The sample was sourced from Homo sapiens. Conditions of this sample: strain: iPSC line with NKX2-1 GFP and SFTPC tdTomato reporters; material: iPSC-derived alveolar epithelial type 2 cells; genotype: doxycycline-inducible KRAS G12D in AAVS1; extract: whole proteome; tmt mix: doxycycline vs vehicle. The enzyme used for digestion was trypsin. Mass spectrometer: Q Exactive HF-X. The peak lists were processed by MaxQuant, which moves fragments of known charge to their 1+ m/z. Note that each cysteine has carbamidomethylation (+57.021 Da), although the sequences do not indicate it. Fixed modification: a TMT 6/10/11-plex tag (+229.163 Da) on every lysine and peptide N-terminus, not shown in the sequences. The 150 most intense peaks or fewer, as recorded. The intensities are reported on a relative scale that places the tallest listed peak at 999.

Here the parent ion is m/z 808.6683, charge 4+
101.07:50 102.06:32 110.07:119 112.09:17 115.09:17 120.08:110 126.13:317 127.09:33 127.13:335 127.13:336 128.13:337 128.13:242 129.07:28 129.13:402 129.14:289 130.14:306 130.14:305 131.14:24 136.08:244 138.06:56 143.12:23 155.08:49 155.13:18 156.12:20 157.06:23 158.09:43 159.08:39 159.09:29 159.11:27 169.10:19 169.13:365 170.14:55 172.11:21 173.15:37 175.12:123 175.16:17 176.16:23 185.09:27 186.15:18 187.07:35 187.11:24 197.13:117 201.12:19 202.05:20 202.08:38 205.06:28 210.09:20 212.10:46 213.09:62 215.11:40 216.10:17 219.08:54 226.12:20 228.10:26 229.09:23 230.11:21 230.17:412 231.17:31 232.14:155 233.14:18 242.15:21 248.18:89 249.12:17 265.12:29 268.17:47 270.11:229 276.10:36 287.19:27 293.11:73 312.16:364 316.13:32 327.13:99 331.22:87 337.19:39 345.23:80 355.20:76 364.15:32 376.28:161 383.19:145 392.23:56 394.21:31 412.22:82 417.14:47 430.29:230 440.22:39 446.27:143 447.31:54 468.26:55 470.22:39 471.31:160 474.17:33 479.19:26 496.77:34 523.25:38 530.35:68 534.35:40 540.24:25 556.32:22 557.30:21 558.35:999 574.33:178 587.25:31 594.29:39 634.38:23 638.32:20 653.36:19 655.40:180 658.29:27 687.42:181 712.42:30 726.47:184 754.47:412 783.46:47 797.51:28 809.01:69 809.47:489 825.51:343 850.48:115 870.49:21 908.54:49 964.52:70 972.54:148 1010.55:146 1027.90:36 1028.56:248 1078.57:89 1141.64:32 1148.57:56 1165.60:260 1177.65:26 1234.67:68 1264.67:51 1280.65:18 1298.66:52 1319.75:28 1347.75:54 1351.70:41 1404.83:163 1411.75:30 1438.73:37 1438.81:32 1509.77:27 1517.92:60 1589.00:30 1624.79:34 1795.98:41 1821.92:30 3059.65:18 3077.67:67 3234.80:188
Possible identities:
* TVQPVAM[+15.9949]GPDGLPVDASSVSNNYIQTLGR (confidence 99%)
Modifications: oxidation on M7; Intensity explained: 73%; Protein match: Catenin delta-1 (CTNND1, O60716); Organism: Homo sapiens; Residues whose order the peaks leave open: G8-G11, P13-V14
Assignments: b3 558.35 | b5 754.47 | tag ion 230.17 | reporter ion 129.13 | int(PV-CO) 169.13 | int(PVD) 312.16 | b6 825.51 | reporter ion 128.13 | reporter ion 127.13 | reporter ion 127.13 | reporter ion 126.13 | reporter ion 130.14 | reporter ion 130.14 | reporter ion 129.14 | y10 1165.60 | imm(Y) 136.08 | reporter ion 128.13 | b2 430.29 | int(GPD) 270.11 | a5 726.47 | y6 687.42 | b4 655.40 | y5 574.33 | y2 232.14 | b7 972.54 | int(PDGL) 383.19 | y4 446.27 | y1 175.12 | int(PV) 197.13 | y7 850.48 | int(GPDG) 327.13 | y9 1078.57 | b1 331.22 | y3 345.23 | y8 964.52 | a3 530.35 | b11-CH4SO 1234.67 | int(PD) 213.09 | y10-NH3 1148.57 | int(PV-CO)+i 170.14 | int(AM[+15.9949]) 219.08 | b12-CH4SO 1347.75 | b11 1298.66 | y11 1264.67 | imm(Q) 101.07 | b7-CH4SO 908.54 | int(GP) 155.08 | int(M[+15.9949]GPD) 417.14 | int(PVA) 268.17 | int(QT-H2O) 212.10 | y1-NH3 158.09 | y12 1351.70 | y2-NH3 215.11 | int(AS) 159.08 | int(PVDAS) 470.22 | int(SN) 202.08 | y13 1438.73 | int(AM[+15.9949]G) 276.10 | int(DA) 187.07 | y15 1624.79 | int(GP-CO) 127.09 | int(SNN) 316.13 | tag ion+i 231.17 | b12 1411.75 | int(M[+15.9949]G) 205.06 | a6 797.51 | int(PD-CO) 185.09 | y14 1509.77 | int(SV-CO) 159.11 | int(SNNY) 479.19 | b10-CH4SO 1177.65 | reporter ion 131.14 | int(SV) 187.11 | int(NN) 229.09 | y5-H2O 556.32 | int(IQ) 242.15 | int(QT) 230.11 | y5-NH3 557.30 | int(QP) 226.12 | int(SV-H2O) 169.10 | b11-H2O 1280.65 | y2+i 233.14 | imm(R-NH3) 112.09